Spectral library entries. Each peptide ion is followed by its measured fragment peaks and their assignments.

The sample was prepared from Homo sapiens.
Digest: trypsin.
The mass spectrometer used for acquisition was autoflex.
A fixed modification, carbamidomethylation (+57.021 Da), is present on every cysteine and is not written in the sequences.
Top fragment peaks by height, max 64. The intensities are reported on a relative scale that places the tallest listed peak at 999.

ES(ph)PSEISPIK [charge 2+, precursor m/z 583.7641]
250.120 197
278.104 98
324.191 135
328.031 100
337.149 230
357.245 149 y3
364.173 109
399.687 113
417.213 100
435.734 121
436.248 102
444.280 395 y4
445.290 99
470.769 109
478.185 92
484.259 206
487.249 148
495.664 132
510.772 102
511.788 103
514.948 142
516.767 250
518.272 107
523.212 97
525.776 999
534.236 144
534.251 146
534.781 387 precursor-H3PO4++
536.218 111
536.242 238
543.244 118
557.365 632 y5
567.261 93
596.313 130
607.268 265
628.346 94
629.358 163
634.832 96
659.315 105
676.290 342
681.845 108
686.413 117 y6
687.408 203
694.303 136
708.730 134
712.317 184 b7-H3PO4
715.871 93
717.421 94
724.383 196
725.255 104
736.896 106
748.893 101
755.430 142 y7-H2O
770.333 108
771.917 170
773.438 927 y7
785.386 123
793.347 111
833.484 107
870.485 566 y8
876.445 111
905.429 96
967.384 159
967.511 396
Match confidence: very strong, 99%

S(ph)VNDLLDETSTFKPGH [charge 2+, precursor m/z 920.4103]
310.152 358 y3
343.166 151
344.143 84
377.218 113 int. TFK
380.147 105
381.135 138
398.164 999 b4-H3PO4
438.242 552 y4
443.255 106
448.141 97
466.224 92
483.258 192
494.227 213
496.143 487 b4
511.249 839 b5-H3PO4
525.261 95
582.237 181
585.311 354 y5
597.345 96
609.225 174 b5
620.194 91
623.306 102
624.291 102
624.329 345 b6-H3PO4
645.237 91
657.829 90
672.841 96 y12++
681.270 143
686.258 123
686.365 393 y6
704.299 105 b6-H2O
713.322 109
721.347 261 y13-H2O++
730.350 112 y13++
736.327 86
739.366 166 b7-H3PO4
757.874 87
758.329 105
773.394 725 y7
787.370 197 y14++
787.873 360 y14++ M+1
797.863 97
809.363 98
813.388 91
855.429 84
862.414 143
862.898 102
868.404 169 b8-H3PO4
871.425 986 precursor-H3PO4++
872.910 156
872.938 207
874.443 363 y8
876.443 114
894.478 85
906.445 83
912.387 121
985.453 83
985.474 89 y9-H2O
1003.485 424 y9
1118.505 681 y10
1119.523 419
1140.524 97
1231.603 420 y11
1232.581 177
Match confidence: very strong, 99%

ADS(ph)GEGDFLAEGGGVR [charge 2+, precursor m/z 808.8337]
280.162 23
353.217 22
355.197 21
381.210 123
399.221 75
411.089 19 b4
438.237 31
445.249 72 y5
446.241 65
464.249 141
482.260 40
535.318 27
536.201 22
537.294 21
544.209 34
545.303 20
549.274 86
562.223 87
563.316 309
574.292 205 y6
581.328 162
596.189 29
621.805 52
632.305 22 y13++
645.328 288 y7
651.305 29
652.810 21
661.294 128
666.811 113 y14-H3PO4++
670.793 541
703.848 20
712.178 32 b7
712.862 45
713.353 20
716.276 84
716.353 20
724.322 43 y15-H3PO4++
743.839 26
750.837 30
751.849 42
752.339 65
752.841 77
758.414 120 y8
759.349 23
759.843 298 precursor-H3PO4++
760.300 26
760.341 334 precursor-H3PO4++ M+1
761.271 60 b8-H3PO4
761.384 22
761.847 273
800.832 49
801.333 114
805.389 35
844.392 277
874.353 46 b9-H3PO4
905.482 75 y9
942.369 999
1020.489 24
1020.514 52 y10
1041.434 96
1074.440 20 b11-H3PO4
1142.478 66
1145.556 25
1206.573 45 y12
Match confidence: very strong, 99%

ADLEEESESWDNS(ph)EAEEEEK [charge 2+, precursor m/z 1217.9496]
276.153 163 y2
328.113 222 int. EES-H2O
346.124 157 int. EES
370.127 318
372.176 148 int. LEE
387.189 698 y3-H2O
388.132 229 int. EEE
398.203 177
405.196 161 y3
429.197 560 b4
439.231 181
443.215 148
457.159 186
477.251 142
487.201 180 int. DLEE
487.244 211
489.201 140
499.225 158
534.240 547 y4
540.240 146
558.238 667 b5
588.254 194
600.249 269
606.278 141
627.215 155
627.265 224
635.242 257
663.282 806 y5
669.265 196 b6-H2O
687.279 687 b6
688.299 141
734.320 999 y6
738.289 167
754.430 145
756.294 207 b7-H2O
757.306 192
773.299 167
774.305 254 b7
779.803 145
858.352 211
863.360 203 y7
881.825 166
882.420 170
885.343 449 b8-H2O
903.358 198 b8
932.381 156 y8-H3PO4
972.377 271 b9-H2O
990.379 389 b9
1030.359 246 y8
1046.430 181 y9-H3PO4
1144.406 199 y9
1147.490 157
1158.456 246 b10-H2O
1160.535 162
1161.443 155 y10-H3PO4
1162.459 235
1186.536 163
1199.920 146
1259.423 216 y10
1260.428 366
1347.525 247 y11-H3PO4
1376.459 155
1446.538 151
1532.554 219 y12
Match confidence: very strong, 99%